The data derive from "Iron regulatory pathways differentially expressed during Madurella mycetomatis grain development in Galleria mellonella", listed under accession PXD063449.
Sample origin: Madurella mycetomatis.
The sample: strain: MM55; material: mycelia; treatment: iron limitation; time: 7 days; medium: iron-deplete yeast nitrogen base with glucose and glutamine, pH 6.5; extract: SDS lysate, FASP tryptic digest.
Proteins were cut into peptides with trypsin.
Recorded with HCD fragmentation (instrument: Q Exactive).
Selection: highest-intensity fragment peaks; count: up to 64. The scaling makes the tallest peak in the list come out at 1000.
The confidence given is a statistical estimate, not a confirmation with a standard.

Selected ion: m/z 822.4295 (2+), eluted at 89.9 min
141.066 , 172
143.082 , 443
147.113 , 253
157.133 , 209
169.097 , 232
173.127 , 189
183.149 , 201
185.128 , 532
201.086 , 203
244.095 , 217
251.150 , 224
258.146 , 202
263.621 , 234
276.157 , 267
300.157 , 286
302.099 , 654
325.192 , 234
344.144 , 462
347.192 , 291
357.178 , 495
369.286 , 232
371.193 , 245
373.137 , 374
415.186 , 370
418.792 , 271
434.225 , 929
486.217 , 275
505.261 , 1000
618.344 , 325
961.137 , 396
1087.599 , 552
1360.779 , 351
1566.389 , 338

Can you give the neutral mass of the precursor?
Taking the proton mass 1.00728 off the m/z and then multiplying by 2 gives 1642.844 Da.

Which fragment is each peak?
y_1 +K 147.113
y_2 +E 276.157
y_3 +A 347.192
y_4 +S 434.225
y_5 +A 505.261
y_6 +I 618.344
y_10 1087.599
b_2 +AA 143.082
b_4 +LD 371.193
b_5 +D 486.217
y_2-H2O 258.146
int AL-CO 157.133
int AL 185.128
int AE 201.086
int EN 244.095
int ALD 300.157
int DDA 302.099
int LDD 344.144
int LEN 357.178
int ALDD 415.186

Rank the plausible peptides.
AALDDALENLIASAEK
Confidence: near certain
Runners-up: none

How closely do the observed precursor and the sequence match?
From the calculated m/z, 822.4280, an error of +1.9 ppm follows.

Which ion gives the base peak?
That's y_5 at m/z 505.261, in other words the last 5 residues (ASAEK), charge 1+.

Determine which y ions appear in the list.
y1, y2, y3, y4, y5, y6 and y10.